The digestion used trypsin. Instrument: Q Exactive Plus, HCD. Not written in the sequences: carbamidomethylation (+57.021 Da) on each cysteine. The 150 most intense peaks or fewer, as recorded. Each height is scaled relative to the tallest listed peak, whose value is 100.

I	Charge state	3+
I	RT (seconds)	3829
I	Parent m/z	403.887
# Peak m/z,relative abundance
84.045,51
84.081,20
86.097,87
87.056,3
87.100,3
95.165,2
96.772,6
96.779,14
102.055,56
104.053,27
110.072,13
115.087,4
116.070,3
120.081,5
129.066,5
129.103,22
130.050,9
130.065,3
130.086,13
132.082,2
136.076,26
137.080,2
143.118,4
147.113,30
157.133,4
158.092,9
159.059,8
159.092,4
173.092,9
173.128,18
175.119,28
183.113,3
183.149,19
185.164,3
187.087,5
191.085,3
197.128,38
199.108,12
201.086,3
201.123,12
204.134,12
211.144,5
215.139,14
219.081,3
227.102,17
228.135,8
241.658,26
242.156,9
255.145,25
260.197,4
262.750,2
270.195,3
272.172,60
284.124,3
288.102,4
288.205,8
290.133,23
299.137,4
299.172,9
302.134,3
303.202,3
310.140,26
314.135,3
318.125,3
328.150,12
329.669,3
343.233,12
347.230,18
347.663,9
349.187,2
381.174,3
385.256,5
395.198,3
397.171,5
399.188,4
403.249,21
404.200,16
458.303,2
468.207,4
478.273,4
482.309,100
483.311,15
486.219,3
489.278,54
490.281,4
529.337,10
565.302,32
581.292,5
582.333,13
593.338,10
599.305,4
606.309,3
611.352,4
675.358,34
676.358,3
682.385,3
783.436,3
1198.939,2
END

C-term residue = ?
R (arginine).

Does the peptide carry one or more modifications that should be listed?
No, nothing to report.

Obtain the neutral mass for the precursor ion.
1208.639 Da, the result of (m/z minus 1.00728) times 3.

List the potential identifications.
ISPETAEPIPR - 0.99

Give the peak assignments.
immonium E-H2O 84.045
immonium L/I 86.097
immonium L/I M+1 87.100
immonium E 102.055
y1-NH3 158.092
a2 173.128
y1 175.119
b2-H2O 183.113
b2 201.123
y4^2 241.658
y2-NH3 255.145
y2 272.172
int. ETA-H2O 284.124
int. ETA 302.134
int. PET-H2O 310.140
int. SPE 314.135
int. PET 328.150
y3 385.256
int. PETA 399.188
y4 482.309
y4 M+1 483.311
b6-H2O 581.292
y5-H2O 593.338
b6 599.305
y5 611.352
y6 682.385
y7 783.436